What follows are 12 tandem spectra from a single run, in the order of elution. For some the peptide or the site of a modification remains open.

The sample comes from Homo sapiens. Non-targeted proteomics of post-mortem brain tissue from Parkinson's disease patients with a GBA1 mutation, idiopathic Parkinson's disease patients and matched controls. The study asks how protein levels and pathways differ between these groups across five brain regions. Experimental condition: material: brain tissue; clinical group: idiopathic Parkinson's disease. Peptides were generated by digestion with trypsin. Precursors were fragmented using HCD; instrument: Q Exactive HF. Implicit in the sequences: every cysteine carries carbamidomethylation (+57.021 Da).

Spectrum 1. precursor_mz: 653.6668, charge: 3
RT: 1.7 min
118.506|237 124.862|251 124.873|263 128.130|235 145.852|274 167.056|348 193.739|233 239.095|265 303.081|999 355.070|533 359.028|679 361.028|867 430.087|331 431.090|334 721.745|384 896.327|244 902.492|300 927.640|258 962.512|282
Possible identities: not identified

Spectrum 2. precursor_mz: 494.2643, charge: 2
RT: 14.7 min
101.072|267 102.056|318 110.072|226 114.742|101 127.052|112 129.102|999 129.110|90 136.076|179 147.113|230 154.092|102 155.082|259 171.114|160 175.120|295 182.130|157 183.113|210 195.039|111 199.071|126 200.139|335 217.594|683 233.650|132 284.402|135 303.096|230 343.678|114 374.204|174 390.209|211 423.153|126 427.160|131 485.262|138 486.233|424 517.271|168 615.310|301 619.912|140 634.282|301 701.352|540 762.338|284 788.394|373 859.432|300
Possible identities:
#1 KASPSPSSAR, 90%
Peak annotations: y1 +R 175.120; y5 517.271; y7 +PS 701.352; y8 +S 788.394; y9 +A 859.432; b2 +KA 200.139; b2-H2O 182.130; b2-NH3 183.113; precursor-H2O++ 485.262

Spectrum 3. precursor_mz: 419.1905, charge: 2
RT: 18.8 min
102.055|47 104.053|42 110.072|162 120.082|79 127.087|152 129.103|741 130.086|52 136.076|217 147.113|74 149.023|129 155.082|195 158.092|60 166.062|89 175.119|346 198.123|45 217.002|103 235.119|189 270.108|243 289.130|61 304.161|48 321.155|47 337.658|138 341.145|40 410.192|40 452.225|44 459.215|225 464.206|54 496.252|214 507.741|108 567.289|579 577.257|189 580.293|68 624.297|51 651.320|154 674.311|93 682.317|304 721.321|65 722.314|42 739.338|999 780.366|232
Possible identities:
#1 YPSGEER, 75%
#2 anything else, 25%
Peak annotations: y1 +R 175.119; y2 +E 304.161; y5 +SGE 577.257; y5++ 289.130; y6 +P 674.311; y6++ 337.658; y1-NH3 158.092; imm. E 102.055; imm. Y 136.076

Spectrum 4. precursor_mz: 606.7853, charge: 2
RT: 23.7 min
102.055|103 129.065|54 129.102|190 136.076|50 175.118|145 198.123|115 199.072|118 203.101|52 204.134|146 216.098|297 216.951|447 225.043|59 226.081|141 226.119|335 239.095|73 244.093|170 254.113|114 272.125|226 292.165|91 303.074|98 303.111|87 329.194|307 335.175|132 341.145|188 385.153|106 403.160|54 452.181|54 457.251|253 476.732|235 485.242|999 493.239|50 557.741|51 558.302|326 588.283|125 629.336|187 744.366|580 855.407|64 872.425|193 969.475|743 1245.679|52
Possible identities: unknown

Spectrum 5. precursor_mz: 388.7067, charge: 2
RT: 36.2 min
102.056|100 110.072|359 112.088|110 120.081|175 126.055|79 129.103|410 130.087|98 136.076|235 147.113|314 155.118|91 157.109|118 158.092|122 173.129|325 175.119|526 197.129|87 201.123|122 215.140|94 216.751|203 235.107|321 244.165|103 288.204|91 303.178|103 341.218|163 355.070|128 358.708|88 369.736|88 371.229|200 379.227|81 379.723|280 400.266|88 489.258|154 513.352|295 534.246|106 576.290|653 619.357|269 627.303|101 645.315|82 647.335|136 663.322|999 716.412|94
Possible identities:
#1 LSGLCAR, 55%
#2 anything else, 45%
Peak annotations: y1 +R 175.119; y5 576.290; y6 +S 663.322; b2 +LS 201.123; b4 +GL 371.229; y1-H2O 157.109; y1-NH3 158.092; y6-H2O 645.315; a2 173.129; imm. R-NH3 112.088

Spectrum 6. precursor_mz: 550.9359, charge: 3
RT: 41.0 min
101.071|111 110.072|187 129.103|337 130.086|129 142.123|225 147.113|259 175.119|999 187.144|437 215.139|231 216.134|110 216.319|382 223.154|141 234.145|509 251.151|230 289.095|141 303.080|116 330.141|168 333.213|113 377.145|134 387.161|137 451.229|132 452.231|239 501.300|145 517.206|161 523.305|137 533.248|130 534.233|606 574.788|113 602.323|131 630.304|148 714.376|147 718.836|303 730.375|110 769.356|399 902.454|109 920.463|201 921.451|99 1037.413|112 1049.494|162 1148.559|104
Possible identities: none found

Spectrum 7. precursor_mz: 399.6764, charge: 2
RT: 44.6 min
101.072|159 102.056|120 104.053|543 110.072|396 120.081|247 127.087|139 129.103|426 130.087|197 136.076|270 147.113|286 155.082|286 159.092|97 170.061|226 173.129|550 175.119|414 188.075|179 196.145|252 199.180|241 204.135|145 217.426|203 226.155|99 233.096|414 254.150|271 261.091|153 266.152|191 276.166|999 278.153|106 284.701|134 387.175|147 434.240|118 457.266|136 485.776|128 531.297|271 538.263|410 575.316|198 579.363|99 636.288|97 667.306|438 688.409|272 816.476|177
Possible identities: unknown

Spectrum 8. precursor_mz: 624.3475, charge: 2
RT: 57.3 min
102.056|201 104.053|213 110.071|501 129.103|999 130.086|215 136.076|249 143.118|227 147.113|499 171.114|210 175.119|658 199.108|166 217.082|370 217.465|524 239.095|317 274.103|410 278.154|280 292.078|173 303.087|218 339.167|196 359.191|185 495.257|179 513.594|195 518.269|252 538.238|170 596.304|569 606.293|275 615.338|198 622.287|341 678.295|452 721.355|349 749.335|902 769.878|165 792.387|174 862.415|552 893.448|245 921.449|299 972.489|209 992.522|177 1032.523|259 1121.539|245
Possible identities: unidentified

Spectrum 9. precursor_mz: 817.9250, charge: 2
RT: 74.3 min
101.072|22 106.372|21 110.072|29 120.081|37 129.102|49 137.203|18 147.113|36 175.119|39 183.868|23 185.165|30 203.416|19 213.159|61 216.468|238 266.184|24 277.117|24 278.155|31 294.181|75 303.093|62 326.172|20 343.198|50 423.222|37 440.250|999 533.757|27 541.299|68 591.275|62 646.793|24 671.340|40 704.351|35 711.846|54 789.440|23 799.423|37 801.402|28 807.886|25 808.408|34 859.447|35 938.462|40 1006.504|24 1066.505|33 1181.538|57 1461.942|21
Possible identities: no peptide assigned

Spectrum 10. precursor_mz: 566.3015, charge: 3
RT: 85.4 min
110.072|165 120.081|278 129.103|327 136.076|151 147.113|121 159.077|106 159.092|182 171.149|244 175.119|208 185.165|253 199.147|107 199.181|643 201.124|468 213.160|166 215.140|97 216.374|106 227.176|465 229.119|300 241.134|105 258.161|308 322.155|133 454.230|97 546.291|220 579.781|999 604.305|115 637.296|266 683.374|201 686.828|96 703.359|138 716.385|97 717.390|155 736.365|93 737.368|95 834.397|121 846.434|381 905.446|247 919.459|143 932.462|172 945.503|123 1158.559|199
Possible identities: unassigned

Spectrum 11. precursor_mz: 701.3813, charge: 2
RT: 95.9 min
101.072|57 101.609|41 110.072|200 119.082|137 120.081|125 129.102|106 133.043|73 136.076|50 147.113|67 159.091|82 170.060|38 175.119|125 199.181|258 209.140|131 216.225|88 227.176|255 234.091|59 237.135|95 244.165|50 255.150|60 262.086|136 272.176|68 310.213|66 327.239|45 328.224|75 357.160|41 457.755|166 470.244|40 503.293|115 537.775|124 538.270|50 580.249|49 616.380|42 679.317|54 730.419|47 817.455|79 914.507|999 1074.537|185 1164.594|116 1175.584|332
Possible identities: no confident match

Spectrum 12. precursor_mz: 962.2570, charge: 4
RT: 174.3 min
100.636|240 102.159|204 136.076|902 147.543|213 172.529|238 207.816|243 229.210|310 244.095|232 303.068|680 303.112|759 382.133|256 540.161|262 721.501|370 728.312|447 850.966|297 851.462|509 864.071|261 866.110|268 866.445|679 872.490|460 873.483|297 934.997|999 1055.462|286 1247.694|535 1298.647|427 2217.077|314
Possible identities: no confident match